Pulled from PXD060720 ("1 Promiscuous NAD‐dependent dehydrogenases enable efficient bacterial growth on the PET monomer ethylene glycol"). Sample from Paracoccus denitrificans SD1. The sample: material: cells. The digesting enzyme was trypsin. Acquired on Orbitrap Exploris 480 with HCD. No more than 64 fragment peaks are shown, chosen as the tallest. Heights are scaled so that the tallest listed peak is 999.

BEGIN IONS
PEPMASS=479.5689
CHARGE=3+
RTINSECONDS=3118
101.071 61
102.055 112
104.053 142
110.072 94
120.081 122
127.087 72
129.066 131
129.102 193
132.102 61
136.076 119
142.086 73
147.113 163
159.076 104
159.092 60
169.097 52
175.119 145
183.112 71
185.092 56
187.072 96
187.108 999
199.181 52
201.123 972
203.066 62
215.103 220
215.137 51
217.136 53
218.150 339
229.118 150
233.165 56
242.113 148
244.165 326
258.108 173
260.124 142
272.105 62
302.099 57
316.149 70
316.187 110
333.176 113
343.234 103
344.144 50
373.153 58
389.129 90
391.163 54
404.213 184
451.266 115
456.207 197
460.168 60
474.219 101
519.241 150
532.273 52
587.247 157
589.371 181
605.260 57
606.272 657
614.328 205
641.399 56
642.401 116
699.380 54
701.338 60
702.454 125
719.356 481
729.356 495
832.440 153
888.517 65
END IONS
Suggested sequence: DVTGTMILSDADAK (high)
Modifications: none
Calculated mass: 1435.6865 Da
Precursor mass error: -1.1 ppm
Protein: Large ribosomal subunit protein bL35 (rpmI, A1B4C2)
Species: Paracoccus denitrificans
Ions assigned: 104.053 immonium M, 129.102 y1-H2O+, 147.113 y1+, 159.076 internal TG, 187.072 internal DA, 187.108 a2+, 201.123 y2-NH3+, 203.066 internal SD, 215.103 b2+, 218.150 y2+, 258.108 internal ADA, 260.124 y5++, 302.099 internal DAD, 316.149 b3+, 333.176 y3+, 389.129 internal SDAD, 391.163 internal TGTM, 404.213 y4+, 456.207 b5-H2O+, 474.219 b5+, 519.241 y5+, 587.247 b6-H2O+, 605.260 b6+, 606.272 y6+, 719.356 y7+, 832.440 y8+